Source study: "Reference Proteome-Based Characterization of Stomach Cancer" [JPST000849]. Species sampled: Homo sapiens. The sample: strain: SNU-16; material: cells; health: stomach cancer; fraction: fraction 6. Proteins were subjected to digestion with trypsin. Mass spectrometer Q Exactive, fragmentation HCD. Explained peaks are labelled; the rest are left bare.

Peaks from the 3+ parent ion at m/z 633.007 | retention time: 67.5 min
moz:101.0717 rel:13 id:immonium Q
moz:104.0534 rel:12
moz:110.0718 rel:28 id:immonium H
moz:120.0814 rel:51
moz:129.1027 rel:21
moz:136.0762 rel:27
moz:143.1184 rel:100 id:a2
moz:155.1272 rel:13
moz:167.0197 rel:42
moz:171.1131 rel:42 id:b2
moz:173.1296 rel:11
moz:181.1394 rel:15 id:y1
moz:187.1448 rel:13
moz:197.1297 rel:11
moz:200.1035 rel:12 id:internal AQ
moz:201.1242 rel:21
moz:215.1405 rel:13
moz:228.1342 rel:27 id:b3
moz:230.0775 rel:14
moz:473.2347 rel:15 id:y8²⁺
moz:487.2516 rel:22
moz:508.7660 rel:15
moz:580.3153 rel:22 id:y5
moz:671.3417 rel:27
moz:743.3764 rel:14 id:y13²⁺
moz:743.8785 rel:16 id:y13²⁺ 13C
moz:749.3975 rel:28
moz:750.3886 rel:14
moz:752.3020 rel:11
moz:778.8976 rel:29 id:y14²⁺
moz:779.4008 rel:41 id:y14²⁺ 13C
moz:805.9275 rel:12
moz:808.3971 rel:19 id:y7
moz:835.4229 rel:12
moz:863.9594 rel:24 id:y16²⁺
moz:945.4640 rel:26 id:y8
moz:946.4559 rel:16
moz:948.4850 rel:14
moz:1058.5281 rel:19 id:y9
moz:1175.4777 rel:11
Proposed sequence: GIGLAAQDILHNNPSSQR(+6)
How sure: secure, 99%
Modified residues: a heavy SILAC label on R18; Monoisotopic mass: 1895.9909 Da; Share of listed intensity explained: 52%; Protein match: Magnesium transporter NIPA1 (NIPA1, Q7RTP0); Species: Homo sapiens; Stretches of unproven order: G1-I2, A6-I9, P14-Q17